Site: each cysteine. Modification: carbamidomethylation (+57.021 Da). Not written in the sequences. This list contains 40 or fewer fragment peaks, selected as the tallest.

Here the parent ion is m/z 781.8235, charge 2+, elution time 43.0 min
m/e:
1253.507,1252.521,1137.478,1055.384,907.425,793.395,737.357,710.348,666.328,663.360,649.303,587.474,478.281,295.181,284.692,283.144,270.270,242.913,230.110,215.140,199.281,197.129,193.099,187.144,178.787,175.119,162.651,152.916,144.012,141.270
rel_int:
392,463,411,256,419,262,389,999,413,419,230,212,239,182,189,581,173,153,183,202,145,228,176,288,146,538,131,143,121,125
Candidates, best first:
- YFDDDDEGQGFVR | 0.99
Mods: none
Formula: C68H91N17O26
Theoretical neutral mass: 1561.6321 Da
Error: +0.2 ppm
Cleavages seen: 6 of 12
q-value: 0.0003
Organism: Madurella mycetomatis
Neutral mass: 1561.632 Da
Order not fixed by the main ion series: Y1-F2, D6-E7, G8-Q9, G10-V12
Fragment assignments: 283.144 a2, 175.119 y1, 1252.521 y11, 663.360 y6, 907.425 y8, 1137.478 y10, 478.281 y4

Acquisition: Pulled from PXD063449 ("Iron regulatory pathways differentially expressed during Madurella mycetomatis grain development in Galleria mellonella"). Material from Madurella mycetomatis was analysed. Sample details: strain: MM55; material: mycelia; treatment: iron limitation; time: 7 days; medium: iron-deplete yeast nitrogen base with glucose and glutamine, pH 6.5; extract: SDS lysate, FASP tryptic digest. The protease here was trypsin. MS/MS on Q Exactive, fragmentation by HCD.